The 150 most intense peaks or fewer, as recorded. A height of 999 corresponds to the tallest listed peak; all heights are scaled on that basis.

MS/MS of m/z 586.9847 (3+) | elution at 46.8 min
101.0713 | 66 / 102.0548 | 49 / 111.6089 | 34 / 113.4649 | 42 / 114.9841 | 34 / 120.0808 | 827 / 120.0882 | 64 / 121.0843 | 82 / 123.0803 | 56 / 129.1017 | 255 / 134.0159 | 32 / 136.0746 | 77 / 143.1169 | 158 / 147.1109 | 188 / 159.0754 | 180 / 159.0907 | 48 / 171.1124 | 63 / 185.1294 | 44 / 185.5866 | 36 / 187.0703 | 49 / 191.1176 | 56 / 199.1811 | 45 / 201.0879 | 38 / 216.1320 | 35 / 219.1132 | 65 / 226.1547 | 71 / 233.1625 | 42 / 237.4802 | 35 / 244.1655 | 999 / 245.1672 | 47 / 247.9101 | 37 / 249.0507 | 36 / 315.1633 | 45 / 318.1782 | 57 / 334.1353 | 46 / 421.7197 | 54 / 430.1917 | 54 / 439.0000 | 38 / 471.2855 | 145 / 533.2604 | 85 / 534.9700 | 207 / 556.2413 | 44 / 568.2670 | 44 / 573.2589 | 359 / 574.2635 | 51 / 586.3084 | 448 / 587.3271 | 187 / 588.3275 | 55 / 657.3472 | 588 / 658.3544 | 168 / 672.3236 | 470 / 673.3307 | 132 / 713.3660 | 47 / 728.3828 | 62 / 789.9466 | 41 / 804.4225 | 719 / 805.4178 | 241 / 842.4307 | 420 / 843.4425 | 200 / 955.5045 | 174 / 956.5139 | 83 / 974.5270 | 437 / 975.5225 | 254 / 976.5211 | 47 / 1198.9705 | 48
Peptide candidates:
* NKDSQVLGLFADGGLPK (99%)
Modifications: none
Formula: C78H127N21O25
Intensity explained: 75%
Bond coverage: 9 of 16
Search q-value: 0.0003
Protein: Alkaline phosphatase 3 (phoB, P19405)
Protein positions: 225-241
Protein's organism: Bacillus subtilis
Fragment ions: 147.1109 (y1+), 244.1655 (y2+), 471.2855 (y5+), 657.3472 (y7+), 804.4225 (y8+), 974.5270 (y10+), 573.2589 (b5+), 672.3236 (b6+), 842.4307 (b8+), 421.7197 (b8++), 955.5045 (b9+), 129.1017 (y1-H2O+), 226.1547 (y2-H2O+), 556.2413 (b5-NH3+), 143.1169 (internal LG-CO), 159.0754 (internal AD-CO), 171.1124 (internal LG), 187.0703 (internal AD), 191.1176 (internal FA-CO), 219.1132 (internal FA), 315.1633 (internal SQV), 318.1782 (internal GLF), 334.1353 (internal FAD), 430.1917 (internal DSQV), 101.0713 (imm(Q)), 120.0808 (imm(F)), 121.0843 (imm(F) isotope), 245.1672 (y2+ isotope), 574.2635 (b5+ isotope), 658.3544 (y7+ isotope), 673.3307 (b6+ isotope), 956.5139 (b9+ isotope), 975.5225 (y10+ isotope), 976.5211 (y10+ 2nd isotope)

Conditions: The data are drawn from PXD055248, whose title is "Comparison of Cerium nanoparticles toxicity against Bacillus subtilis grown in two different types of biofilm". The sample comes from Bacillus subtilis. Digestion of the proteins employed trypsin. Acquisition instrument: Q Exactive.